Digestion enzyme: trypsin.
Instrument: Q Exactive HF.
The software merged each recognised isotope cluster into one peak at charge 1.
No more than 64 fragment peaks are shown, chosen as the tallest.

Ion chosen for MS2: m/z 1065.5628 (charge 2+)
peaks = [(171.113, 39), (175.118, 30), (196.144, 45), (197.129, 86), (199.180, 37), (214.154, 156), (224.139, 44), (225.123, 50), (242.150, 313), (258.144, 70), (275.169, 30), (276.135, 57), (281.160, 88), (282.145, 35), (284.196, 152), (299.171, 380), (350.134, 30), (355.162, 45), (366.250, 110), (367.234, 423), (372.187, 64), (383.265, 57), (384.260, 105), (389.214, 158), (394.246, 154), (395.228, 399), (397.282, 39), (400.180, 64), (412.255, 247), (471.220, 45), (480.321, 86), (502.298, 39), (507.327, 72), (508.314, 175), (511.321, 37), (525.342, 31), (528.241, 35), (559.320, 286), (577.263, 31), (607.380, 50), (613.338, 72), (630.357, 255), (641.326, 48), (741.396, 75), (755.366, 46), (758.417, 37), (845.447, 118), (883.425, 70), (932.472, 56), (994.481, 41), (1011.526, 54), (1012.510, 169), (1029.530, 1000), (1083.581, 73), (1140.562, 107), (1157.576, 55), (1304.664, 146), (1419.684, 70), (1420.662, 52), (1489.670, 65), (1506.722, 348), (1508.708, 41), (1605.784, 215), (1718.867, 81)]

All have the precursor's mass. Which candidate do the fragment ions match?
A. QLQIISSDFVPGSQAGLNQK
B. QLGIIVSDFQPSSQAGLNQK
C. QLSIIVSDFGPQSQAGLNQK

Option B.

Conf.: 0.99
Annotated peaks: 275.17 y2, 389.21 y3, 502.30 y4, 559.32 y5, 630.36 y6, 758.42 y7, 845.45 y8, 932.47 y9, 1029.53 y10, 1304.66 y12, 1419.68 y13, 1506.72 y14, 1605.78 y15, 1718.87 y16, 242.15 b2, 299.17 b3, 412.26 b4, 525.34 b5, 258.14 y2-NH3, 372.19 y3-NH3, 1011.53 y10-H2O, 1012.51 y10-NH3, 1140.56 y11-NH3, 224.14 b2-H2O, 225.12 b2-NH3, 281.16 b3-H2O, 282.15 b3-NH3, 394.25 b4-H2O, 395.23 b4-NH3, 507.33 b5-H2O, 508.31 b5-NH3, 607.38 b6-NH3, 1083.58 b10-H2O, 214.15 a2, 384.26 a4, 171.11 LG internal, 276.14 FQ internal, 284.20 LGI internal, 350.13 SDF internal, 383.27 GIIV internal, 397.28 LGII internal, 400.18 QPSS internal, 471.22 PSSQA internal, 528.24 PSSQAG internal